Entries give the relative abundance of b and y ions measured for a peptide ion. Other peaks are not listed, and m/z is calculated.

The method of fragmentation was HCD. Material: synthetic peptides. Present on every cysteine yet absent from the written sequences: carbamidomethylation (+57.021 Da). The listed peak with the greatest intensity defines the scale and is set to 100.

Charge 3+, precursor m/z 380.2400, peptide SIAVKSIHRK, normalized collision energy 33
147.113 9 (y1+)
201.123 13 (b2+)
272.160 2 (b3+)
303.214 7 (y2+)
320.698 9 (y5++)
350.224 1 (b7++)
384.746 37 (y6++)
434.280 12 (y7++)
440.273 20 (y3+)
469.798 27 (y8++)
526.340 1 (y9++)
553.357 19 (y4+)
640.389 100 (y5+)
768.484 38 (y6+)
867.552 1 (y7+)

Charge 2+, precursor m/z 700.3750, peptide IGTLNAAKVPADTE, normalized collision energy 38
148.060 59 (y1+)
171.113 49 (b2+)
249.108 62 (y2+)
272.160 74 (b3+)
364.135 9 (y3+)
435.172 3 (y4+)
499.287 3 (b5+)
532.225 100 (y5+)
570.325 5 (b6+)
631.293 11 (y6+)
641.362 4 (b7+)
759.388 5 (y7+)
769.457 3 (b8+)
830.425 7 (y8+)
868.525 11 (b9+)
901.463 4 (y9+)
1015.505 4 (y10+)

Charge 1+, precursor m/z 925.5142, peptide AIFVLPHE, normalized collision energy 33
185.128 9 (b2+)
285.119 42 (y2+)
332.197 64 (b3+)
382.172 100 (y3+)
431.265 29 (b4+)
495.256 11 (y4+)
594.325 3 (y5+)

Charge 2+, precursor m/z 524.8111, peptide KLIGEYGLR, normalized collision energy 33
175.119 8 (y1+)
242.186 10 (b2+)
345.224 3 (y3+)
355.270 6 (b3+)
508.288 15 (y4+)
637.330 6 (y5+)
694.352 64 (y6+)
807.436 100 (y7+)
920.520 58 (y8+)